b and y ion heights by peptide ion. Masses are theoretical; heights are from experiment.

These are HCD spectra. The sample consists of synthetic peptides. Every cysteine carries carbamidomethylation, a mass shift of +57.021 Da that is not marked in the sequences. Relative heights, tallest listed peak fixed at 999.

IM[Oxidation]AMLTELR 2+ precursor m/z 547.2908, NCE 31
833.455|999 = y7
762.418|274 = y6
631.377|251 = y5
261.127|197 = b2
332.164|149 = b3
518.293|148 = y4
980.490|134 = y8
288.203|104 = y2
490.749|84 = y8^2
463.204|43 = b4
175.119|41 = y1
417.246|29 = y3
576.288|4 = b5

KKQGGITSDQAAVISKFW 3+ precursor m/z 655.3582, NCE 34
129.102|999 = b2^2
205.097|365 = y1
680.377|296 = y5
567.293|294 = y4
352.166|214 = y2
593.315|200 = b12^2
458.248|174 = b9^2
480.261|172 = y3
522.278|172 = b10^2
557.796|165 = b11^2
915.489|144 = b9
779.445|129 = y6
612.383|102 = b6
850.482|102 = y7
642.849|71 = b13^2
1043.548|56 = b10
713.430|54 = b7
800.462|44 = b8
1185.622|41 = b12
257.197|41 = b2
1114.585|40 = b11
385.256|36 = b3
921.519|32 = y8
400.735|24 = b8^2
880.489|22 = b17^2
357.219|15 = b7^2

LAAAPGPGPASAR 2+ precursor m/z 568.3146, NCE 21
405.217|999 = y9^2
809.426|926 = y9
327.203|743 = b4
256.166|319 = b3
440.735|212 = y10^2
476.254|132 = y11^2
185.128|76 = b2
655.352|69 = y7
712.374|47 = y8
481.277|47 = b6
951.501|34 = y11
424.255|33 = b5
880.464|30 = y10
511.773|30 = y12^2
501.278|12 = y5
333.188|9 = y3
246.156|8 = y2
175.119|8 = y1
635.351|7 = b8
803.441|6 = b10
961.510|4 = b12
558.299|4 = y6
1022.538|3 = y12
578.330|3 = b7
356.690|3 = y8^2
732.404|2 = b9

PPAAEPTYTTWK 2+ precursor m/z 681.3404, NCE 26
632.814|999 = y11^2
896.451|517 = y7
466.230|290 = b5
1029.489|239 = b10
1264.621|225 = y11
333.192|222 = y2
1167.568|183 = y10
1096.531|170 = y9
147.113|145 = y1
1025.494|116 = y8
337.187|94 = b4
434.240|90 = y3
928.441|88 = b9
1215.568|67 = b11
266.150|57 = b3
827.393|57 = b8
535.287|57 = y4
195.113|48 = b2
664.330|44 = b7
799.398|28 = y6
698.351|23 = y5
448.729|20 = y7^2
513.251|8 = y8^2

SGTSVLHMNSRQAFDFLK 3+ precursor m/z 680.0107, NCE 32
803.912|999 = y13^2
747.370|799 = y12^2
816.383|693 = b15^2
147.113|520 = y1
896.962|401 = y15^2
889.918|364 = b16^2
853.446|340 = y14^2
407.265|326 = y3
678.840|322 = y11^2
260.197|284 = y2
947.486|253 = y16^2
246.108|183 = b3
946.460|147 = b17^2
613.320|138 = y10^2
682.352|60 = b7
145.061|40 = b2

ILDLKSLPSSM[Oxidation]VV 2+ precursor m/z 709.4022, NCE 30
635.307|999 = y6
783.497|349 = b7
342.202|326 = b3
227.175|301 = b2
217.155|260 = y2
1191.629|189 = y11
1201.650|182 = b11
670.413|144 = b6
963.518|116 = y9
1054.614|99 = b10
364.190|96 = y3
455.286|90 = b4
967.582|72 = b9
118.086|28 = y1

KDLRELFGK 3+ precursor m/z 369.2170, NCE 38
204.134|999 = y2
147.113|679 = y1
351.203|344 = y3
431.761|122 = y7^2
513.314|105 = b4
642.357|89 = b5
357.213|79 = b3
489.274|70 = y8^2
749.430|69 = y6
755.441|58 = b6
464.287|48 = y4
321.682|47 = b5^2
244.129|41 = b2

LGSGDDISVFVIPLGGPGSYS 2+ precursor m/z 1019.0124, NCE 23
834.399|999 = y9
1203.626|528 = b12
947.483|298 = y10
1090.542|247 = b11
1193.620|239 = y12
510.219|152 = y5
624.262|142 = y7
844.405|139 = b9
567.241|106 = y6

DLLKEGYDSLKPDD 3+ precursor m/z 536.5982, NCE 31
346.124|999 = y3
690.338|536 = y12^2
229.118|503 = b2
474.219|455 = y4
633.796|353 = y11^2
674.336|280 = y6
789.362|199 = y7
587.304|189 = y5
656.361|181 = b6
1138.490|155 = y10
134.045|105 = y1
1009.447|97 = y9
934.452|68 = b8
342.202|52 = b3
249.072|47 = y2
337.671|40 = y6^2
819.425|39 = b7
599.340|32 = b5
294.155|20 = y5^2
952.426|18 = y8
567.787|13 = b10^2
1021.484|13 = b9
737.875|11 = b13^2
470.297|10 = b4
395.185|9 = y7^2
1266.585|7 = y11
511.245|7 = b9^2

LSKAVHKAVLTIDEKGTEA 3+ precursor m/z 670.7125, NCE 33
467.795|999 = b9^2
749.331|988 = y7
963.463|949 = y9
418.261|775 = b8^2
634.304|702 = y6
505.262|631 = y5
862.415|564 = y8
524.337|562 = b10^2
201.123|535 = b2
934.583|501 = b9
1076.547|454 = y10
841.460|413 = y16^2
756.407|373 = y14^2
382.742|358 = b7^2
400.255|310 = b4
636.383|295 = b6
896.520|255 = b17^2
905.507|242 = y17^2
1246.652|200 = y12
764.478|200 = b7
574.861|191 = b11^2
805.941|182 = y15^2
499.324|146 = b5

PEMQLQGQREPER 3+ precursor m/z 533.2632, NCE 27
686.344|999 = y11^2
750.865|566 = y12^2
227.103|217 = b2
620.823|214 = y10^2
556.794|133 = y9^2
500.252|88 = y8^2
175.119|42 = y1
436.223|40 = y7^2
599.286|37 = b5
599.288|37 = b10^2
401.214|35 = y3
486.202|29 = b4
358.143|29 = b3
712.335|27 = b12^2
530.257|11 = y4
1197.568|8 = b10
727.344|8 = b6
534.766|6 = b9^2
343.683|4 = y5^2

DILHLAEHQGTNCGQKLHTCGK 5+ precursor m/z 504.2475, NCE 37
465.213|999 = y4
147.113|957 = y1
602.271|823 = y5
364.165|708 = y3
204.134|610 = y2
229.118|606 = b2
715.356|538 = y6
514.769|397 = y9^2
843.451|328 = y7
730.840|306 = y13^2
594.784|296 = y10^2
240.134|268 = b4^2
792.425|228 = b7
592.345|194 = b5
486.258|194 = y8^2
422.229|172 = y7^2
301.639|158 = y5^2
665.331|150 = b12^2
575.935|123 = y15^3

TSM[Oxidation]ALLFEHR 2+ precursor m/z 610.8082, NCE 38
701.373|999 = y5
885.494|736 = y7
588.289|723 = y4
312.178|643 = y2
814.457|570 = y6
175.119|534 = y1
441.220|212 = y3
407.159|198 = b4
336.122|180 = b3
189.087|108 = b2
520.244|39 = b5
351.190|36 = y5^2
1032.530|33 = y8
407.732|24 = y6^2
443.251|23 = y7^2
516.768|22 = y8^2

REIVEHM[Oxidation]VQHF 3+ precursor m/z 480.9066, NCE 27
569.787|999 = b9^2
627.346|972 = b5
382.706|901 = b6^2
166.086|615 = y1
456.224|592 = b7^2
638.317|392 = b10^2
505.758|377 = b8^2
303.145|377 = y2
677.308|345 = y5
407.687|278 = y6^2
498.303|252 = b4
530.272|163 = y4
399.235|161 = b3
431.204|120 = y3
764.405|101 = b6
1138.567|79 = b9
814.366|71 = y6
314.177|53 = b5^2